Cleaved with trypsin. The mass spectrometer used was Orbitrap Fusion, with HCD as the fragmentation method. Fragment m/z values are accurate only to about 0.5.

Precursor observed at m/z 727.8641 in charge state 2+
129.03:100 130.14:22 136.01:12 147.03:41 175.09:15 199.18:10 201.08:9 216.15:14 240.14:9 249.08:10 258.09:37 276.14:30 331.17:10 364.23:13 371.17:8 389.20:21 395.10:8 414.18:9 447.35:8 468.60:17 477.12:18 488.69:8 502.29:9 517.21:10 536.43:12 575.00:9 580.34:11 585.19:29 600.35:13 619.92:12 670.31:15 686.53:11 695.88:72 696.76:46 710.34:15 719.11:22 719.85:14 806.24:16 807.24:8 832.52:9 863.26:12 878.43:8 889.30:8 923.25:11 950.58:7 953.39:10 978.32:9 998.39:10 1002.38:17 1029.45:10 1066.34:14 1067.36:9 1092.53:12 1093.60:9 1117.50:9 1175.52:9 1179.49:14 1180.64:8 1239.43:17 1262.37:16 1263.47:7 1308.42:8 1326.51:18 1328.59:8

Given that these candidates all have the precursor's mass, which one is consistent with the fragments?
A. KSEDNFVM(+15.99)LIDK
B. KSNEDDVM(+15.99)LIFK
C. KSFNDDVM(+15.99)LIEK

Candidate C. Looking at matched b and y ions, we get 7 for A, 8 for B and 17 for C.

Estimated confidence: confident, 99%
Fragment assignments: y1-H2O at 129.03; y1 at 147.03; b2 at 216.15; y2-H2O at 258.09; y2 at 276.14; y3-H2O at 371.17; y3 at 389.20; b4 at 477.12; y4 at 502.29; b7 at 806.24; b7 isotope at 807.24; y7 at 863.26; b8 at 953.39; y8 at 978.32; b9 at 1066.34; b9 isotope at 1067.36; y9 at 1092.53; y9 isotope at 1093.60; b10 at 1179.49; b10 isotope at 1180.64; y10 at 1239.43; y11 at 1326.51